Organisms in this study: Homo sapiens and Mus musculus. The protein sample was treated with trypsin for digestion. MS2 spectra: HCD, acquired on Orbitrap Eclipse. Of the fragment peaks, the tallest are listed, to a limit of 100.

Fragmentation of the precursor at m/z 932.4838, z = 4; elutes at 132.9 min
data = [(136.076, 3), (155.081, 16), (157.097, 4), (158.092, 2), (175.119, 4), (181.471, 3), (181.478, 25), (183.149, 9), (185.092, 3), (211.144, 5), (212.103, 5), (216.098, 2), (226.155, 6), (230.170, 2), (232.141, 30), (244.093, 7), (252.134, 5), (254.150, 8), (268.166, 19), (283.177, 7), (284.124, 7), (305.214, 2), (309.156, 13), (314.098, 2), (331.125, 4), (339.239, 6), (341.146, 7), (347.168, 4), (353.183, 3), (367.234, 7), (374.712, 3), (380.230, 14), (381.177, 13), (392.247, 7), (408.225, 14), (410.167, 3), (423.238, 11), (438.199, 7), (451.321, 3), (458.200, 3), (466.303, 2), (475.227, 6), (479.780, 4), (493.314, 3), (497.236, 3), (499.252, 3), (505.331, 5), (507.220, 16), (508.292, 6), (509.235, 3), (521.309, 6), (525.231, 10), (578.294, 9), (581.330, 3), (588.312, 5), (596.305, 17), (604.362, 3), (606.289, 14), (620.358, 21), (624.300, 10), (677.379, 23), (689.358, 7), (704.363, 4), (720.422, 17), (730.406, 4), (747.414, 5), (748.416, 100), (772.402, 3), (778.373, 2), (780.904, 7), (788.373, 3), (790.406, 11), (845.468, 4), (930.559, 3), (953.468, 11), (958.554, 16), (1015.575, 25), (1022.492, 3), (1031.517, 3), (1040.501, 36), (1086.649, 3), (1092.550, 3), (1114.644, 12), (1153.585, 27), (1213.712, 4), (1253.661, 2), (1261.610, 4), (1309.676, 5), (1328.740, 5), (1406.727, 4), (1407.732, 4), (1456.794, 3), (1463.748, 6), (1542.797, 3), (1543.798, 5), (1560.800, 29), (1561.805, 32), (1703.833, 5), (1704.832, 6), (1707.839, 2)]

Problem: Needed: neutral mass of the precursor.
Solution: (m/z − 1.00728) × 4 = 3725.906 Da.

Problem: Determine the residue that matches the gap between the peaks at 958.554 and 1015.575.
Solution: The two peaks differ by 57.021; this matches glycine (G), residue mass 57.021.

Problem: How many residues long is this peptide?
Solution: 35 residues long.

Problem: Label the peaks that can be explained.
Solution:
mz,ion
175.12,y1
232.14,y2
347.17,y3
475.23,y4
588.31,y5
689.36,y6
790.41,y7
953.47,y8
1040.50,y9
1153.59,y10
1309.68,y12
1406.73,y13
1463.75,y14
1560.80,y15
780.90,y15++
1092.55,y22++
392.25,b1
505.33,b2
620.36,b3
677.38,b4
748.42,b5
845.47,b6
958.55,b7
1015.58,b8
1114.64,b9
1213.71,b10
1328.74,b11
1456.79,b12
158.09,y1-NH3
458.20,y4-NH3
772.40,y7-H2O
1022.49,y9-H2O
1542.80,y15-H2O
730.41,b5-H2O
720.42,a5
930.56,a7
1086.65,a9
155.08,PG internal
157.10,GV internal
183.15,PI-CO internal
185.09,SP internal
211.14,PI internal
212.10,GPG internal
216.10,QS internal
244.09,DQ internal
252.13,PPG internal
254.15,VPG internal
268.17,PIG internal
284.12,PGE internal
309.16,PGPG internal
331.13,DQS internal
341.15,DGAP internal
367.23,PIGV internal
381.18,PPGE internal
408.23,PGPGV internal
438.20,PPGEG internal
466.30,PIGVV internal
521.31,PGPGVI internal
525.23,PPGEGS internal
581.33,PIGVVD internal
136.08,imm Y
305.21,tag ion
1407.73,y13 M+1
1543.80,y15-H2O M+1
1561.81,y15 M+1

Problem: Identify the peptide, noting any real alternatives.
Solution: [+304.2071]-SLDGAPIGVVDQSPPGEGSVPGPGVISYTTIQDGR
ID confidence: very high, 99%

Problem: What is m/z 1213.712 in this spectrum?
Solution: The peak at m/z 1213.712 is the ion b10, which here means the first 10 residues (SLDGAPIGVV), charge 1+.

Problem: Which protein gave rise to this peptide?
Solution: Band 4.1-like protein 2 (Epb41l2, O70318, Mus musculus), residues 543 to 577.

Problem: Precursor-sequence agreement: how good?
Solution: The deviation from the calculated m/z of 932.4841 is -0.3 ppm.